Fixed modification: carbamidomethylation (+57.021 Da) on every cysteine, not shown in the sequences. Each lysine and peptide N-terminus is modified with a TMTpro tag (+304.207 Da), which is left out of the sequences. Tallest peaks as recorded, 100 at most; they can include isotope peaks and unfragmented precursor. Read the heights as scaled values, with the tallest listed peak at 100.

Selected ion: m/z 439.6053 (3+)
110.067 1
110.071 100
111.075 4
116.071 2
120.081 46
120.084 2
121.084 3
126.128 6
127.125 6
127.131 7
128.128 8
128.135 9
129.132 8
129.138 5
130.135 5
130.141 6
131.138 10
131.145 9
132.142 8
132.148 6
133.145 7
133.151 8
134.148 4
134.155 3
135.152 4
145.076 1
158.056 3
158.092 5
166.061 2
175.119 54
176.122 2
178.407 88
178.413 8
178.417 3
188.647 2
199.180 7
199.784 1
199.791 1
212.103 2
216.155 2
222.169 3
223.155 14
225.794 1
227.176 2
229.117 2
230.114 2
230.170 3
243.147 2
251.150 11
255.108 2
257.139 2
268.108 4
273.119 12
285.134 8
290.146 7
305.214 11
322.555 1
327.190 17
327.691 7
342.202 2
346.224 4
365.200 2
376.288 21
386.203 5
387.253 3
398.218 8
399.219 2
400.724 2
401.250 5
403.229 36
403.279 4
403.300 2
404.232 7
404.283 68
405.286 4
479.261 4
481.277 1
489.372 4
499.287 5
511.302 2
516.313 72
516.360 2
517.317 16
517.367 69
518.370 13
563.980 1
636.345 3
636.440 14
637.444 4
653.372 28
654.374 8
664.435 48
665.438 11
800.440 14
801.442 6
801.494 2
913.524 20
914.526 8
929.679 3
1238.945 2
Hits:
* VLFHLLDR, firm, 99%
Mods: only the fixed ones
Chemical formula: C56[13C]7H102N14[15N]2O14
Order not shown by the fragments: none
What each peak is: 175.12 -> y1 +R; 290.15 -> y2 +D; 403.23 -> y3 +L; 516.31 -> y4 +L; 653.37 -> y5 +H; 327.19 -> y5^2; 800.44 -> y6 +F; 400.72 -> y6^2; 913.52 -> y7 +L; 404.28 -> b1 +V; 517.37 -> b2 +L; 664.44 -> b3 +F; 801.49 -> b4 +H; 401.25 -> b4^2; 158.09 -> y1-17; 273.12 -> y2-17; 386.20 -> y3-17; 499.29 -> y4-17; 636.35 -> y5-17; 376.29 -> a1; 489.37 -> a2; 636.44 -> a3; 199.18 -> int. LL-28; 223.16 -> int. HL-28; 227.18 -> int. LL; 229.12 -> int. LD; 251.15 -> int. HL; 257.14 -> int. FH-28; 285.13 -> int. FH; 342.20 -> int. LLD; 398.22 -> int. LFH; 479.26 -> int. HLLD; 511.30 -> int. LFHL; 110.07 -> imm(H); 120.08 -> imm(F); 305.21 -> tag ion; 126.13 -> tag reporter; 127.13 -> tag reporter; 127.13 -> tag reporter; 128.13 -> tag reporter; 128.14 -> tag reporter; 129.13 -> tag reporter; 129.14 -> tag reporter; 130.14 -> tag reporter; 130.14 -> tag reporter; 131.14 -> tag reporter; 131.15 -> tag reporter; 132.14 -> tag reporter; 132.15 -> tag reporter; 133.15 -> tag reporter; 133.15 -> tag reporter; 134.15 -> tag reporter; 134.16 -> tag reporter; 135.15 -> tag reporter; 111.08 -> imm(H) M+1; 121.08 -> imm(F) M+1; 176.12 -> y1 M+1; 327.69 -> y5^2 M+1; 399.22 -> int. LFH M+1; 404.23 -> y3 M+1; 405.29 -> b1 M+1; 517.32 -> y4 M+1; 518.37 -> b2 M+1; 637.44 -> a3 M+1; 654.37 -> y5 M+1; 665.44 -> b3 M+1; 801.44 -> y6 M+1; 914.53 -> y7 M+1

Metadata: Sample origin: Homo sapiens. Conditions of this sample: strain: HCT116; material: cell lysate; extract: soluble fraction after 48-58 °C heat gradient; multiplexed treatments: water control, O-acetyl-ADP-ribose, ADP-ribose, nicotinamide, NAD, AMP (1 mM each). The enzyme used for digestion was trypsin. These are HCD spectra acquired on Orbitrap Fusion Lumos.